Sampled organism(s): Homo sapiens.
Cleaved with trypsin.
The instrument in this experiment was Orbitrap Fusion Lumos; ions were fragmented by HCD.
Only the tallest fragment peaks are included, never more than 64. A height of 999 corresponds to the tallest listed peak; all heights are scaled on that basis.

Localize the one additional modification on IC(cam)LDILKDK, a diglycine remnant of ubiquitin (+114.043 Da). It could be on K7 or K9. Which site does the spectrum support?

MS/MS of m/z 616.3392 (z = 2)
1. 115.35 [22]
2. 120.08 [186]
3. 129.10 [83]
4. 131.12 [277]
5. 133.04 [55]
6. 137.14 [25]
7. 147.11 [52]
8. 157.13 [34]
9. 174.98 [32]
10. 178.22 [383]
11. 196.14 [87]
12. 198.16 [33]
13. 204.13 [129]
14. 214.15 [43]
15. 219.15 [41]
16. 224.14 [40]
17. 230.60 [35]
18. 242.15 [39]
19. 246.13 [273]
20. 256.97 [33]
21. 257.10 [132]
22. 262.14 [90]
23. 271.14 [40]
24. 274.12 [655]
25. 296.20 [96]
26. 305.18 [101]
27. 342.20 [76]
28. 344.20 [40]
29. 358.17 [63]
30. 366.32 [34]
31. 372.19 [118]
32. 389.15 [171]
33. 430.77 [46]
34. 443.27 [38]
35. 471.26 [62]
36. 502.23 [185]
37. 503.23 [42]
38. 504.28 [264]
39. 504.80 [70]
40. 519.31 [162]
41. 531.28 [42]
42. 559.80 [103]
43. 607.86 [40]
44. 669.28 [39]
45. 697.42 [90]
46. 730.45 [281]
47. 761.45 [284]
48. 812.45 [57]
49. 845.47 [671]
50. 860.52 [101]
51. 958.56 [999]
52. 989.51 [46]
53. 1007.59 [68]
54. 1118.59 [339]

On the basis of y1 at 147.11 and y2 at 262.14, the site that fits is K7, not K9. IC(cam)LDILK(gg)DK, modified at K7.

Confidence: confident
Peaks accounted for: 147.11 -> y1 +K; 262.14 -> y2 +D; 504.28 -> y3 +K(gg); 730.45 -> y5 +IL; 845.47 -> y6 +D; 958.56 -> y7 +L; 1118.59 -> y8 +C(cam); 559.80 -> y8²⁺; 274.12 -> b2 +IC(cam); 502.23 -> b4 +LD; 129.10 -> y1-H2O; 246.13 -> a2; 342.20 -> LDI internal; 389.15 -> C(cam)LD internal; 471.26 -> LK(gg)D internal; 133.04 -> imm(C(cam))